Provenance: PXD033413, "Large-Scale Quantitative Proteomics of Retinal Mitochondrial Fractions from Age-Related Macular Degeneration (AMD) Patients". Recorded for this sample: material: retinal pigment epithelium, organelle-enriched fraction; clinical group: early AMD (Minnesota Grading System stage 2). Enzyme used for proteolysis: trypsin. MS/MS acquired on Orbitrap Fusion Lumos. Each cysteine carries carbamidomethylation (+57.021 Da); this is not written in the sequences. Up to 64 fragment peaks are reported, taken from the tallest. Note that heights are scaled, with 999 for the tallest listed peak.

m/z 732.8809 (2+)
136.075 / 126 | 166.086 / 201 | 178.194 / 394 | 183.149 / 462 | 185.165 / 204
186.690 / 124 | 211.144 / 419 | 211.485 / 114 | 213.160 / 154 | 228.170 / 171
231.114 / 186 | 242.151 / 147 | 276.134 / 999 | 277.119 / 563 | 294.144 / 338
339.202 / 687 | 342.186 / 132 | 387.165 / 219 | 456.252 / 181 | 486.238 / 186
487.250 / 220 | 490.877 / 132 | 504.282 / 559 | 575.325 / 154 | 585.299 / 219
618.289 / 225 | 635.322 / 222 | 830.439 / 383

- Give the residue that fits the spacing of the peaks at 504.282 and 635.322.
  Here the gap is 131.040, a match for methionine (M) with its residue mass of 131.040.

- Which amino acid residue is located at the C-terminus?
  Phenylalanine, symbol F.

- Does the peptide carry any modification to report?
  Modifications to report: none.

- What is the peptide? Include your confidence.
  {"VLDQFQVMPLQF": "99%"}

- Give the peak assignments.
  166.09 y1, 183.15 internal PL-CO, 185.17 a2, 211.14 internal PL, 213.16 b2, 231.11 internal VM, 242.15 internal LQ, 276.13 y2-H2O, 277.12 y2-NH3, 294.14 y2, 339.20 internal PLQ, 342.19 internal MPL, 487.25 y4-NH3, 504.28 y4, 585.30 b5-H2O, 618.29 y5-NH3, 635.32 y5, 830.44 b7